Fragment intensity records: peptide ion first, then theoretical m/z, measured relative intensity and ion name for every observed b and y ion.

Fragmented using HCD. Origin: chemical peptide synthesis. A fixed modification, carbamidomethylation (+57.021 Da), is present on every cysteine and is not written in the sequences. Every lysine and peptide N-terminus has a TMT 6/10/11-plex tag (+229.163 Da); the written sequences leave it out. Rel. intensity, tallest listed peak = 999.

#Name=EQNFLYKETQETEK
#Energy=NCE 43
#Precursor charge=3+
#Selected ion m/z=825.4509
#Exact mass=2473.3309
m/z (Th)     Intensity    Annotation
--------------------------------------
359.213      999          b1
601.314      799          b3
376.276      699          y1
748.383      659          b4
487.271      470          b2
861.467      400          b5
606.366      290          y3
505.318      220          y2
1024.530     150          b6
735.409      130          y4
964.515      110          y6
863.467      90           y5
1093.557     80           y7
691.398      70           b7 2+
755.919      70           b8 2+
807.443      40           y9 2+
806.443      30           b9 2+
870.472      30           b10 2+

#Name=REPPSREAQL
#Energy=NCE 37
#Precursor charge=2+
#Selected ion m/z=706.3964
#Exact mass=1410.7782
m/z (Th)     Intensity    Annotation
--------------------------------------
897.479      999          y8
515.314      518          b2
386.271      481          b1
640.849      240          b9 2+
541.301      185          b7 2+
1026.521     185          y9
476.780      166          b6 2+
576.820      111          b8 2+

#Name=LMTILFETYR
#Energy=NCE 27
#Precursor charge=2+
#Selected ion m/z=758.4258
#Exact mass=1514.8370
m/z (Th)     Intensity    Annotation
--------------------------------------
343.254      999          b1
439.230      709          y3
175.119      609          y1
474.295      450          b2
688.427      300          b4
801.511      290          b5
575.342      280          b3
1077.622     180          b7
1173.597     180          y9
1042.557     130          y8
338.182      110          y2
715.341      110          y5
828.425      110          y6
948.579      90           b6
941.509      70           y7
568.273      60           y4
1178.669     50           b8

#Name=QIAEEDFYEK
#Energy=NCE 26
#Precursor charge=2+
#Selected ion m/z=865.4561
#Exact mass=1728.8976
m/z (Th)     Intensity    Annotation
--------------------------------------
815.450      999          y4
915.462      919          b6
358.229      629          b1
471.313      579          b2
376.276      569          y1
1259.599     539          y8
1372.683     490          y9
930.477      360          y5
1354.636     360          b9
1059.520     350          y6
671.393      320          b4
800.435      300          b5
1188.562     290          y7
542.350      250          b3
1225.594     130          b8
1062.531     100          b7
668.382      80           y3

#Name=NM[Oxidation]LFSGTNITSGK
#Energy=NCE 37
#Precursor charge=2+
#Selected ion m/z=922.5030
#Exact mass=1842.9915
m/z (Th)     Intensity    Annotation
--------------------------------------
344.213      999          b1
621.377      999          y4
520.329      881          y3
433.297      676          y2
1093.605     588          y9
376.276      470          y1
1006.573     470          y8
848.504      411          y6
1240.673     382          y10
491.249      353          b2
734.461      294          y5
604.333      235          b3
949.552      206          y7
1353.758     176          y11
751.401      147          b4
838.433      88           b5
1110.545     88           b8
1223.629     59           b9
895.455      29           b6

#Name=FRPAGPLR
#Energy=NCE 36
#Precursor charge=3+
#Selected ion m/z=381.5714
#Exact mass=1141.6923
m/z (Th)     Intensity    Annotation
--------------------------------------
379.729      999          b5 2+
175.119      929          y1
610.367      709          y6
442.277      669          y4
513.314      430          y5
267.173      300          b2 2+
428.256      300          b6 2+
377.239      290          b1
385.256      210          y3
484.798      130          b7 2+
288.203      110          y2
305.687      110          y6 2+
193.132      100          y3 2+
351.218      60           b4 2+
383.738      60           y7 2+
758.451      50           b5
221.642      30           y4 2+
315.700      20           b3 2+
533.340      20           b2
855.504      10           b6

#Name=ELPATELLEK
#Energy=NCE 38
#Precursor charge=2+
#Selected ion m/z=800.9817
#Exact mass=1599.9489
m/z (Th)     Intensity    Annotation
--------------------------------------
359.213      999          b1
472.297      669          b2
376.276      539          y1
1129.667     450          y8
505.318      230          y2
618.402      190          y3
731.486      160          y4
870.477      150          b6
983.561      130          b7
640.387      90           b4
1242.751     90           y9
961.577      80           y6
1225.688     80           b9
741.434      70           b5
860.529      70           y5
1096.645     70           b8
569.350      60           b3
1032.614     60           y7
565.337      30           y8 2+
621.879      20           y9 2+

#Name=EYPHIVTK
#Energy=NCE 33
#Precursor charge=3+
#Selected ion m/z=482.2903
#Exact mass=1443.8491
m/z (Th)     Intensity    Annotation
--------------------------------------
378.698      999          b4 2+
576.392      589          y3
477.323      509          y2
522.276      509          b2
689.476      160          y4
376.276      150          y1
619.329      150          b3
435.240      140          b5 2+
756.388      140          b4
359.213      70           b1
484.774      40           b6 2+
543.829      20           y7 2+
413.771      10           y5 2+
462.297      10           y6 2+
826.535      10           y5